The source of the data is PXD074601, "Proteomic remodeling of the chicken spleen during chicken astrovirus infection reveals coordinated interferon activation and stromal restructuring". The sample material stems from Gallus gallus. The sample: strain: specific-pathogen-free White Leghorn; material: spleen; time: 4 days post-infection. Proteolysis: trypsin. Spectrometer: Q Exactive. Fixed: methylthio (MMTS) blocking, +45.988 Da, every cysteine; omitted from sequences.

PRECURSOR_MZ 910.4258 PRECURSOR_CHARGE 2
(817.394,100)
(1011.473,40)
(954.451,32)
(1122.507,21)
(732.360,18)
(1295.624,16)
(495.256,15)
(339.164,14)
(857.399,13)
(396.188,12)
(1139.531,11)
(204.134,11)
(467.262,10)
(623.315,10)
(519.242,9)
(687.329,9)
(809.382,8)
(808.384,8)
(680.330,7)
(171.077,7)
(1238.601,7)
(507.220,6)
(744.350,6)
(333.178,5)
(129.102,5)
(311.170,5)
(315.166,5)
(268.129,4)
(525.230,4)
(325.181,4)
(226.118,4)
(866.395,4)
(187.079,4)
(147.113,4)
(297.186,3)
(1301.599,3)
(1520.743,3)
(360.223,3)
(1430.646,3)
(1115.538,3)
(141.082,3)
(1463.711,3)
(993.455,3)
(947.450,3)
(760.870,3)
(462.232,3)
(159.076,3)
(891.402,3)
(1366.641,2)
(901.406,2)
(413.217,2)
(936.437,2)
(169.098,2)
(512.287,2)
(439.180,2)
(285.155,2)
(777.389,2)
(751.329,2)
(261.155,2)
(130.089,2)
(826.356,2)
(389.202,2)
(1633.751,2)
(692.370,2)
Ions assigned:
y18²⁺ 817.394
y11 1011.473
y10 954.451
y12-NH3 1122.507
y16²⁺ 732.360
y14 1295.624
int(P(+15.99)GPAGV) 495.256
int(P(+15.99)GPA) 339.164
y9 857.399
int(QGPP(+15.99)) 396.188
y12 1139.531
y2 204.134
y5 519.242
y7 687.329
b9 809.382
y18-H2O²⁺ 808.384
int(P(+15.99)G) 171.077
y13 1238.601
b6-H2O 507.220
y8 744.350
y3 333.178
y1-H2O 129.102
y3-H2O 315.166
int(P(+15.99)GP) 268.129
b6 525.230
int(GPA) 226.118
b10 866.395
y1 147.113
b15 1301.599
y17 1520.743
y16 1463.711
y11-H2O 993.455
y17²⁺ 760.870
a2 159.076
y10-H2O 936.437
int(PA) 169.098
int(GVQ) 285.155
y1-NH3 130.089
Top hit: GEP(+15.99)GPAGVQGPP(+15.99)GPAGEEGK
Probability: 0.90
Calculated mass: 1818.8384 Da; Precursor error: -0.8 ppm; Share of listed intensity explained: 83%; Cleavages seen: 15 of 19; Protein match: Collagen alpha-1(I) chain (COL1A1, P02457); Position in protein: 438-457